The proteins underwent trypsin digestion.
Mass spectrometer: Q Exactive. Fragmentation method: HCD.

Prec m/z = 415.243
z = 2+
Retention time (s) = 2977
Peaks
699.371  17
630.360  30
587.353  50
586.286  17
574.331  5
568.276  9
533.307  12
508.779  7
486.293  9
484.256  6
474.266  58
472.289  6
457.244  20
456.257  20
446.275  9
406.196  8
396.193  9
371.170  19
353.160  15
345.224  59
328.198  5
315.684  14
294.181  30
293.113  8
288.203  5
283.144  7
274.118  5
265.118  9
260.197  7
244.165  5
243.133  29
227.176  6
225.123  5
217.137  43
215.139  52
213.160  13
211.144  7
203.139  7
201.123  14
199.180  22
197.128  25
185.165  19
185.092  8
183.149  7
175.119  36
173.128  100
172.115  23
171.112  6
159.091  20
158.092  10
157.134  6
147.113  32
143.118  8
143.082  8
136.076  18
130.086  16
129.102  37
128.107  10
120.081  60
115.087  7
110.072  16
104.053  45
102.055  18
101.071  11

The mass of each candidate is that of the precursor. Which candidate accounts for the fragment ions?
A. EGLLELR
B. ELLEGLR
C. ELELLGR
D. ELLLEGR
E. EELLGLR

Answer: B

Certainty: 0.95
Assigned peaks:
| m/z | ion |
|---|---|
| 102.055 | a1 |
| 158.092 | y1-NH3 |
| 175.119 | y1 |
| 215.139 | a2 |
| 225.123 | b2-H2O |
| 243.133 | b2 |
| 288.203 | y2 |
| 294.181 | y5 2+ |
| 328.198 | y3-NH3 |
| 345.224 | y3 |
| 456.257 | y4-H2O |
| 457.244 | y4-NH3 |
| 474.266 | y4 |
| 587.353 | y5 |